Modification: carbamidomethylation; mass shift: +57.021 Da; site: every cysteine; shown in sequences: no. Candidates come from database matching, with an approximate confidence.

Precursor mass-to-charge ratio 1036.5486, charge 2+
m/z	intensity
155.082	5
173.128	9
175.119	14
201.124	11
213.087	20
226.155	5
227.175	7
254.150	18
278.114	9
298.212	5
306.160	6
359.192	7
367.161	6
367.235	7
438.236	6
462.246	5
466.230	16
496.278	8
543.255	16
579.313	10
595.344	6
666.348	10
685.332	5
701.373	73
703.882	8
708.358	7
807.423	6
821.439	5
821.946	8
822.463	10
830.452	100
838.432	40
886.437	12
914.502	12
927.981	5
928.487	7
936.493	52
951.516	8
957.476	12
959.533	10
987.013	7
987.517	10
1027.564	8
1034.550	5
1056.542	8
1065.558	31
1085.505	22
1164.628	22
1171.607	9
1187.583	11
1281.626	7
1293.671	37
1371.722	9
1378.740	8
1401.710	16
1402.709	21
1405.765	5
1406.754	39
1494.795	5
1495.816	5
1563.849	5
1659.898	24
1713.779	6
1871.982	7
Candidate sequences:
1. VTPDPGVIEVNIHPAATWR (0.99)
Monoisotopic mass: 2071.0851 Da; Intensity explained: 69%; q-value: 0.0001; Measured neutral mass: 2071.083 Da
Matched peaks:
155.082	5	int PG
173.128	9	a2
175.119	14	y1
201.124	11	b2
213.087	20	int PD
226.155	5	?
227.175	7	?
254.150	18	int PGV
278.114	9	?
298.212	5	?
306.160	6	?
359.192	7	?
367.161	6	int PDPG
367.235	7	int PGVI
438.236	6	?
462.246	5	y3
466.230	16	int PDPGV
496.278	8	int PGVIE
543.255	16	?
579.313	10	int PDPGVI
595.344	6	int PGVIEV
666.348	10	b7
685.332	5	?
701.373	73	y6
703.882	8	y12^2
708.358	7	?
807.423	6	?
821.439	5	?
821.946	8	y15-NH3^2
822.463	10	?
830.452	100	y15^2
838.432	40	y7
886.437	12	?
914.502	12	?
927.981	5	y17-NH3^2
928.487	7	y17-NH3^2 isotope
936.493	52	y17^2
951.516	8	y8
957.476	12	?
959.533	10	?
987.013	7	y18^2
987.517	10	y18^2 isotope
1027.564	8	?
1034.550	5	?
1056.542	8	?
1065.558	31	y9
1085.505	22	?
1164.628	22	y10
1171.607	9	?
1187.583	11	?
1281.626	7	?
1293.671	37	y11
1371.722	9	b13
1378.740	8	?
1401.710	16	?
1402.709	21	?
1405.765	5	?
1406.754	39	y12
1494.795	5	?
1495.816	5	?
1563.849	5	?
1659.898	24	y15
1713.779	6	?
1871.982	7	y17

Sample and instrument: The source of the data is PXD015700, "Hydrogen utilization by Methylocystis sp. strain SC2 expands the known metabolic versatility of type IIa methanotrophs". Taxonomy: Methylocystis hydrogenophila. Recorded for this sample: strain: SC2; material: cells. Proteolysis was carried out with trypsin. MS instrument: Q Exactive.